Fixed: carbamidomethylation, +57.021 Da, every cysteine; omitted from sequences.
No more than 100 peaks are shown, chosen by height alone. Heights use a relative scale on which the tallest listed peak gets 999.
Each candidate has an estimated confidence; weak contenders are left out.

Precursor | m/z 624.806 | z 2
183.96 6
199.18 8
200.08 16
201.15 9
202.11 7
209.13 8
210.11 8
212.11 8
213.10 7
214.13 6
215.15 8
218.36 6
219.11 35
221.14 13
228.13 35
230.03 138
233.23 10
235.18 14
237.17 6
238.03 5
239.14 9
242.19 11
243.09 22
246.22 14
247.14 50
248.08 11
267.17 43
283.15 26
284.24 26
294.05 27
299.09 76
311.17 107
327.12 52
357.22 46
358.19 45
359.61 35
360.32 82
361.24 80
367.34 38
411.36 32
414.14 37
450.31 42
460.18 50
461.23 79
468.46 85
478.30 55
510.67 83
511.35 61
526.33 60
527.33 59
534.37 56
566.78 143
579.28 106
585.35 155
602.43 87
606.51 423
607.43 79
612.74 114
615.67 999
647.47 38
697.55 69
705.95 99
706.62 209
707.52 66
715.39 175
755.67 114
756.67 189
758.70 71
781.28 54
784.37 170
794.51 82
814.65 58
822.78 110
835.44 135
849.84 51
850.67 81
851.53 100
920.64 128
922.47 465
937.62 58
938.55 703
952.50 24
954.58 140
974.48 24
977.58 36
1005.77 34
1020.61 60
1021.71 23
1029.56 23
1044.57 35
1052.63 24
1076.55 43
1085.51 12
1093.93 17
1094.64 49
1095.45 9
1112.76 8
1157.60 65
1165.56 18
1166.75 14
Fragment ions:
283.15,a2
299.09,y2
311.17,b2
615.67,precursor-H2O²⁺
835.44,b6
922.47,a7
938.55,y7
Sequence: FYMR(+10)LNDNR(+10)
Probability correct: 80%
Also possible: none found

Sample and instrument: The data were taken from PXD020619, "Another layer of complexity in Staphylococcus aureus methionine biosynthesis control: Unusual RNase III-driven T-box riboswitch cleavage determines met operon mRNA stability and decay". Organism of origin: Staphylococcus aureus subsp. aureus str. Newman. Recorded for this sample: strain: Newman; material: cells; medium: chemically defined medium without methionine; treatment: methionine addition after methionine deprivation; dose: 10 mM methionine. Digestion: trypsin. Fragment masses are of low resolution, good to about 0.5 m/z.